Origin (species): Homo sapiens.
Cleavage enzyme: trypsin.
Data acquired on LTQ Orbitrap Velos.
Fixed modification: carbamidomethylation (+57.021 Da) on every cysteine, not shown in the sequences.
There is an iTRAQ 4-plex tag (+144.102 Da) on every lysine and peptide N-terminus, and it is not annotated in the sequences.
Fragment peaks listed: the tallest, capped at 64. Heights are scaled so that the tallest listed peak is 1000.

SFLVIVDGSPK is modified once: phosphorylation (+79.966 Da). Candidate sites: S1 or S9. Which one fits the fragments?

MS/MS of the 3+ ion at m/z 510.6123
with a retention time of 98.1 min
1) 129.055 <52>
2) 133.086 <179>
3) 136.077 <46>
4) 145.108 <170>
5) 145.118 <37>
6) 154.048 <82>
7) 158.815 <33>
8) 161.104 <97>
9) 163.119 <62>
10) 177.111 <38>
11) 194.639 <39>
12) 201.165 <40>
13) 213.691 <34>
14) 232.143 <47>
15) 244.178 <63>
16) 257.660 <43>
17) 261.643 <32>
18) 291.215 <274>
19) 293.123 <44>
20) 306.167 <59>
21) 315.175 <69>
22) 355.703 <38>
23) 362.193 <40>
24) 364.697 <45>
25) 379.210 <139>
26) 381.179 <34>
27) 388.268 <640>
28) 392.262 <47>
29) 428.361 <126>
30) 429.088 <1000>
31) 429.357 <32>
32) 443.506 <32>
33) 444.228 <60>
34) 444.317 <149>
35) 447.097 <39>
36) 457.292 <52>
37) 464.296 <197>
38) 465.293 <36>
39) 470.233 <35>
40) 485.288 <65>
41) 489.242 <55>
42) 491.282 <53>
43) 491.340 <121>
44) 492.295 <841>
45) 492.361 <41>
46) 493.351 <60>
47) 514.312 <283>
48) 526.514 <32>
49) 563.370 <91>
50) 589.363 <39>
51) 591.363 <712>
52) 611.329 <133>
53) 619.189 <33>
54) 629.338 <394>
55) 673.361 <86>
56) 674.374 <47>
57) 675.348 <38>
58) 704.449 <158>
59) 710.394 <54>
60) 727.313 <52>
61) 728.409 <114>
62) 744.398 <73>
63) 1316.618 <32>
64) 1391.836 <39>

Modification at S9 explains b3 at 492.295, b4 at 591.363 and b5 at 704.449; modification at S1 does not. The site is S9, that is, SFLVIVDGS(ph)PK.

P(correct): 99%
Peaks accounted for:
145.11: intact tag
194.64: y2(2+)
232.14: b1
257.66: y4-H3PO4(2+)
291.22: y1
315.18: y5-H3PO4(2+)
379.21: b2
388.27: y2
457.29: y3-H3PO4
464.30: a3
470.23: y7(2+)
492.30: b3
514.31: y4-H3PO4
563.37: a4
591.36: b4
629.34: y5-H3PO4
704.45: b5
727.31: y5
728.41: y6-H3PO4